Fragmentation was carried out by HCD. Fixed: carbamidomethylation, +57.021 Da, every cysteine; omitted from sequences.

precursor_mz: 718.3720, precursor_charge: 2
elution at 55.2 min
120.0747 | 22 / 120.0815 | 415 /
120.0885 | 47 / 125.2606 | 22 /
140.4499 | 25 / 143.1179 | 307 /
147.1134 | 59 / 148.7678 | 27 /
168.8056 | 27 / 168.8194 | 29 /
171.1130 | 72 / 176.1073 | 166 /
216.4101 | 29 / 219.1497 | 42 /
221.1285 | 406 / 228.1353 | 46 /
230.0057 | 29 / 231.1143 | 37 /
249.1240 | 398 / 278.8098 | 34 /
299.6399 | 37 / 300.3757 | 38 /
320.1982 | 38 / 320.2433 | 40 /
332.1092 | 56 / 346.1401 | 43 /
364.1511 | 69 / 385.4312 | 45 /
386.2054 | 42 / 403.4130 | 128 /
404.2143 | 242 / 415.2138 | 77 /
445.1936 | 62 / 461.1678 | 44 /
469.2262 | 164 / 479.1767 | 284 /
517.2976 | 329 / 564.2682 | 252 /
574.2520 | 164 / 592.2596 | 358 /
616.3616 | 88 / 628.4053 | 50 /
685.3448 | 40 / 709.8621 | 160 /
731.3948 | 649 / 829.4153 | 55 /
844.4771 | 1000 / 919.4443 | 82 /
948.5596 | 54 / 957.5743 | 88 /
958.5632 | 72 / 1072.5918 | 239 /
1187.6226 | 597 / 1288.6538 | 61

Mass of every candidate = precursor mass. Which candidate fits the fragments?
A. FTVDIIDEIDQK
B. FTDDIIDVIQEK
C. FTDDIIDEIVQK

B = FTDDIIDVIQEK. Matching the b and y ions to the spectrum gives 4 for A, 15 for B and 12 for C.

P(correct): 0.99
Labelled peaks:
120.0815: F immonium
147.1134: y1+
221.1285: a2+
231.1143: b2-H2O+
249.1240: b2+
332.1092: int. TDD
346.1401: b3-H2O+
364.1511: b3+
386.2054: y3-H2O+
404.2143: y3+
445.1936: int. TDDI
461.1678: b4-H2O+
479.1767: b4+
517.2976: y4+
564.2682: a5+
574.2520: b5-H2O+
592.2596: b5+
616.3616: y5+
709.8621: prec-NH3++
731.3948: y6+
844.4771: y7+
919.4443: b8+
957.5743: y8+
1072.5918: y9+
1187.6226: y10+
1288.6538: y11+